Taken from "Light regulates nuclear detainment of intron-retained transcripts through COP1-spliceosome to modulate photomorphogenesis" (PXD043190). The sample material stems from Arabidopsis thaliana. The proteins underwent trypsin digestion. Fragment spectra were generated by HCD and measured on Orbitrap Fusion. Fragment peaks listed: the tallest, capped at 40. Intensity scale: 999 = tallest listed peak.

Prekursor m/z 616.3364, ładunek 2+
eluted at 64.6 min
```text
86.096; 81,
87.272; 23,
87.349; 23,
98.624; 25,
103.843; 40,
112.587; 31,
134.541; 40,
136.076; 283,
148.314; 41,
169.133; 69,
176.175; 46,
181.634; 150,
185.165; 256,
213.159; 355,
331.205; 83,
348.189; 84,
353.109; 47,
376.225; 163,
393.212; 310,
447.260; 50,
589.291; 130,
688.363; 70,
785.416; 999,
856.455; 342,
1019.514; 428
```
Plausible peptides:
  VLYAPVEEVGR	confident
Monoisotopic mass: 1230.6608 Da; Share of listed intensity explained: 87%; Backbone bonds with an ion: 6 of 10
Matched peaks: 86.096: immonium L/I | 136.076: immonium Y | 185.165: a2 | 213.159: b2 | 331.205: y3 | 348.189: int LYA | 376.225: b3 | 393.212: y7²⁺ | 447.260: b4 | 589.291: y5 | 688.363: y6 | 785.416: y7 | 856.455: y8 | 1019.514: y9